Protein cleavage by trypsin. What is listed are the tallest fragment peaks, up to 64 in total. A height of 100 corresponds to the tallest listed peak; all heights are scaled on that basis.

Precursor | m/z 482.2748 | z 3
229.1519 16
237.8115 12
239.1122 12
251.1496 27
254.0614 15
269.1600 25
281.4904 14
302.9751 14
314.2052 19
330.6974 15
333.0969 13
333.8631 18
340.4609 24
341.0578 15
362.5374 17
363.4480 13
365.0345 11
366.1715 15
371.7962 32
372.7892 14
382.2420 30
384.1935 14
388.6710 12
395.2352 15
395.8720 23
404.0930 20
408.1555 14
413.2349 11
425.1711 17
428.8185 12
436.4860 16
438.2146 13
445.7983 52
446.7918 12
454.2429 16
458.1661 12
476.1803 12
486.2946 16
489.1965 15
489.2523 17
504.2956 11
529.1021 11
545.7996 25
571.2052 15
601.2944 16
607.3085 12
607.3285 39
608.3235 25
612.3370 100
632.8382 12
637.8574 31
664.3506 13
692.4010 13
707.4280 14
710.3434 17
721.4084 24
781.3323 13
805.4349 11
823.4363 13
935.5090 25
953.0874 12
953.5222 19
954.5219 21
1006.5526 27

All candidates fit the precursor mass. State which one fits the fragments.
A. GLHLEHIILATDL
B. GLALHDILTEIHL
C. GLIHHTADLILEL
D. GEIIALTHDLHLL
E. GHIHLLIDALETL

The answer is B, GLALHDILTEIHL. How many b and y ions does each candidate match? 1 for A, 7 for B, 1 for C, 2 for D and 0 for E.

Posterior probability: 99%
Peak annotations: [(269.1600, "y2"), (382.2420, "y3"), (612.3370, "y5"), (953.5222, "y8"), (545.7996, "y9 2+"), (637.8574, "y11 2+"), (607.3285, "b6"), (251.1496, "y2-H2O"), (935.5090, "y8-H2O"), (954.5219, "y8 M+1")]